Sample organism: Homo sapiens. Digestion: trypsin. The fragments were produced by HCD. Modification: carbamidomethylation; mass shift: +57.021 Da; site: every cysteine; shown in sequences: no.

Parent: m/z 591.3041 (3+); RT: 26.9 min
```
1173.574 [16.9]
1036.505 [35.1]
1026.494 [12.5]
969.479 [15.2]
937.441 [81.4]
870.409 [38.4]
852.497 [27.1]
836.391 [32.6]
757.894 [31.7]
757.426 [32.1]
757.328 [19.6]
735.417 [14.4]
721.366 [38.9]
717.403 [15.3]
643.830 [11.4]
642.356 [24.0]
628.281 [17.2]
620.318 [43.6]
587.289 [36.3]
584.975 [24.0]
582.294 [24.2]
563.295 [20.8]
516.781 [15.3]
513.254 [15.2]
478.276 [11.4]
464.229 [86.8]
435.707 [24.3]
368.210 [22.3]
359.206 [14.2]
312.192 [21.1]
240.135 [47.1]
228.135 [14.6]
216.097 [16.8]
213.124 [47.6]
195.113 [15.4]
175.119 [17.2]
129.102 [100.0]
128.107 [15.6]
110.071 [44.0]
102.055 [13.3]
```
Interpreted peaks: [(175.119, "y(1)"), (464.229, "y(4)"), (563.295, "y(5)"), (620.318, "y(6)"), (721.366, "y(7)"), (836.391, "y(8)"), (937.441, "y(9)"), (1036.505, "y(10)"), (1173.574, "y(11)"), (587.289, "y(11)(2+)"), (643.830, "y(12)(2+)"), (735.417, "b(6)"), (368.210, "b(6)(2+)"), (240.135, "b(2)-H2O"), (717.403, "b(6)-H2O"), (359.206, "b(6)-H2O(2+)"), (516.781, "b(9)-H2O(2+)"), (102.055, "a(1)"), (584.975, "precursor-H2O(3+)"), (228.135, "int NL"), (478.276, "int NLLH"), (110.071, "H immonium")]
Leading candidate: EKNLLHVTDTGVGMTR at M+1, 85%
Mods: none
Formula: C74H127N23O25S
Calculated mass: 1769.9094 Da
Explained intensity: 57%
Protein match: Endoplasmin (HSP90B1, P14625)
Residues: 141-156
Taxon: Homo sapiens
Observed mass: 1770.890 Da (M+1 peak)
Residues whose order the peaks leave open: E1-L4, G13-T15